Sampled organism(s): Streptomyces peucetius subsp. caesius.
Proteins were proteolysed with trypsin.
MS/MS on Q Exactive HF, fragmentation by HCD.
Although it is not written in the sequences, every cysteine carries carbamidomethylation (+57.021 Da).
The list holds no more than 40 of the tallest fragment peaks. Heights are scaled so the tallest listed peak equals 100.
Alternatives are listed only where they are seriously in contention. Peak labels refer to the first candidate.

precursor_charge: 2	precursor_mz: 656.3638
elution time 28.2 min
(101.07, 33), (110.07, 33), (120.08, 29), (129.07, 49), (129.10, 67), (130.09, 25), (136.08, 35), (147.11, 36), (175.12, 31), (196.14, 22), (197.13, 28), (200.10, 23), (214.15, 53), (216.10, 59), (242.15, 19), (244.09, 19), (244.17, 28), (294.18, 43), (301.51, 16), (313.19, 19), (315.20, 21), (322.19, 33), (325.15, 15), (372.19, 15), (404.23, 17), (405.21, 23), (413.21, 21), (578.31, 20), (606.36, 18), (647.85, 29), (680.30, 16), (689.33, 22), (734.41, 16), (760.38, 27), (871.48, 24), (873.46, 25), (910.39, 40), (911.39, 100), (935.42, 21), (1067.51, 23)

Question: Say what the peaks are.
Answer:
a1: 101.07
imm. H: 110.07
imm. F: 120.08
y1-H2O: 129.10
y1-NH3: 130.09
y1: 147.11
internal AQ: 200.10
a2: 214.15
b2: 242.15
y2: 294.18
b3: 313.19
y3-H2O: 404.23
y3-NH3: 405.21
b5: 578.31
y5: 606.36
p-NH3++: 647.85
b6-NH3: 689.33
y6: 734.41
b7-NH3: 760.38
y7: 871.48
b8-NH3: 873.46

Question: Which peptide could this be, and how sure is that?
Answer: QIAQHQAIQFK
P(correct): 0.99

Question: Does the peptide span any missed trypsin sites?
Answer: None.

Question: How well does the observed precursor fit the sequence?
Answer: Theoretical m/z 656.3620; mass error +2.7 ppm.

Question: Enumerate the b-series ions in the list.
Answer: b2, b3 and b5.